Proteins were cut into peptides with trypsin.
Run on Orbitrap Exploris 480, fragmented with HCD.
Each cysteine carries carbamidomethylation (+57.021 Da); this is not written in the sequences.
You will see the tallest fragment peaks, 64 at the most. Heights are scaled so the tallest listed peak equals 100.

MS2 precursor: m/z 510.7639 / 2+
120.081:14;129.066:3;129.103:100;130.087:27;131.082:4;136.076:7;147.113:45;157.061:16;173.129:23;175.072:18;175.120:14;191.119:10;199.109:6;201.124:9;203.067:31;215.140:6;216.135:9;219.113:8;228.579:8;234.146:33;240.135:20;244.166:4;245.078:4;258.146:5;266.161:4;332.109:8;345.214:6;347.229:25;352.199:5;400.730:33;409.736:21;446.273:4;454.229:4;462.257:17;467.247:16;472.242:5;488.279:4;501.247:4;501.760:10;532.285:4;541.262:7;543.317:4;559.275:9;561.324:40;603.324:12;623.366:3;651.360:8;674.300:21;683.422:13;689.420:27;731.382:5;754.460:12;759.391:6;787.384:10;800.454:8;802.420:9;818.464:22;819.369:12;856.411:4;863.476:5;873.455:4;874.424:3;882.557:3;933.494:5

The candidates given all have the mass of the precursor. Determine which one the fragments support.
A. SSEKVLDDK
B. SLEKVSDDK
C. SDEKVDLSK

Answer: C
b and y ions matched: 6 for A, 6 for B and 17 for C.

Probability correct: 99%
Marked peaks: y1-H2O = 129.10, y1 = 147.11, y5 = 561.32, y2 = 234.15, y7-H2O(2+) = 400.73, b2 = 203.07, y6 = 689.42, y1-NH3 = 130.09, y3 = 347.23, int LS-CO = 173.13, y7 = 818.46, b6 = 674.30, y7(2+) = 409.74, int EK-H2O = 240.14, a2 = 175.07, y4 = 462.26, y8(2+) = 467.25, b7 = 787.38, precursor-H2O(2+) = 501.76, y2-H2O = 216.14, int LS = 201.12, b5 = 559.28, y7-H2O = 800.45, b3 = 332.11, b5-H2O = 541.26, y6(2+) = 345.21, a7 = 759.39, int EK = 258.15, y8 = 933.49, int DEKV = 472.24, int DE = 245.08, b8-H2O = 856.41, y5-H2O = 543.32, b8 = 874.42